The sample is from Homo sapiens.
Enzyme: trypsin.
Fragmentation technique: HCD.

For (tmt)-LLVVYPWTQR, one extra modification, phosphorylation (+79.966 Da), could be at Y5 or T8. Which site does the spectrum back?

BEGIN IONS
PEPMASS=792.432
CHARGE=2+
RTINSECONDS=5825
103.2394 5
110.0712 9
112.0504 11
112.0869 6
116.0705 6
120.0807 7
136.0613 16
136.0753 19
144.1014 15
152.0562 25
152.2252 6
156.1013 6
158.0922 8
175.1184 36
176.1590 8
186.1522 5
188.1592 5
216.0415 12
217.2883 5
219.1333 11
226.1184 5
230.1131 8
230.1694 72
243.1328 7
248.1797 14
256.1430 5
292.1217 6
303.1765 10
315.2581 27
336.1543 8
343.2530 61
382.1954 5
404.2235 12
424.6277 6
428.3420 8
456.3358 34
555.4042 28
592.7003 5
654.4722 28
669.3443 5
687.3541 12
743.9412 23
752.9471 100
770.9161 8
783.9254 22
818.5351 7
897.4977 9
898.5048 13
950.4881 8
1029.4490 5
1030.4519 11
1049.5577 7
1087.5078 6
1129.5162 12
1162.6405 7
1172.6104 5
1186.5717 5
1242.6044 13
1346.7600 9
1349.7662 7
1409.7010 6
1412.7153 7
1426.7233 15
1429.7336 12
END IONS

It is on Y5, making the peptide (tmt)-LLVVY(ph)PWTQR. Supporting ion data: y3 at 404.2235, y5 at 687.3541 and b5 at 897.4977. Fit: Y5, not T8.

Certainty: 0.99
Labelled peaks:
112.0869,R-NH3 immonium
136.0753,Y immonium
158.0922,y1-NH3
175.1184,y1
216.0415,Y(ph) immonium
230.1694,whole tag
303.1765,y2
315.2581,a1
343.2530,b1
404.2235,y3
428.3420,a2
456.3358,b2
555.4042,b3
654.4722,b4
669.3443,y5-H2O
687.3541,y5
897.4977,b5
1029.4490,y7